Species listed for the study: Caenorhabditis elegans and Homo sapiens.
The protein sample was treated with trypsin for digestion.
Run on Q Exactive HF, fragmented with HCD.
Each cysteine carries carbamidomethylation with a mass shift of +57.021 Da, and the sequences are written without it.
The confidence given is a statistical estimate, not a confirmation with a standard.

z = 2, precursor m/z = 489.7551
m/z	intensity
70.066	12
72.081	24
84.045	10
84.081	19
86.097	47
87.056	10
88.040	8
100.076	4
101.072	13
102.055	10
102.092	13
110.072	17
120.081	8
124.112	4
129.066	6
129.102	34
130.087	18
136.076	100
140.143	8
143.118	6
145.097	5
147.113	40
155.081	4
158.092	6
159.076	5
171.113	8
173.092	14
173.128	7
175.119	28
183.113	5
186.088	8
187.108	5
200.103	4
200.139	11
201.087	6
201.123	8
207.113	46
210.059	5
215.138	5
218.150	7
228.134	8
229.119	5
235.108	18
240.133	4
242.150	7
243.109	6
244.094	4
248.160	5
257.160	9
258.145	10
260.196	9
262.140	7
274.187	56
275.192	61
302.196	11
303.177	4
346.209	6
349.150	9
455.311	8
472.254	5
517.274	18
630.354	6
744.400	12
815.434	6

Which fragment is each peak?
y(1) +K 147.113
y(3) +AQ 346.209
y(5) +GN 517.274
y(6) +I 630.354
y(7) +N 744.400
y(8) +A 815.434
b(2) +YA 235.108
b(3) +N 349.150
y(1)-H2O 129.102
y(1)-NH3 130.087
y(2)-H2O 257.160
y(2)-NH3 258.145
a(2) 207.113
internal-GNA 243.109
imm Q-NH3 84.045
imm K-NH3 84.081
imm L/I 86.097
imm N 87.056
imm Q 101.072
imm Y 136.076

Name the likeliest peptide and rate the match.
YANIGNAQK - 0.99

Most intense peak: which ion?
What appears at m/z 136.076 is imm Y, namely the immonium ion of tyrosine.

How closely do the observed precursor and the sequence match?
theoretical_mz=489.7538; error=+2.7 ppm.

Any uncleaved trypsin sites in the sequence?
Zero.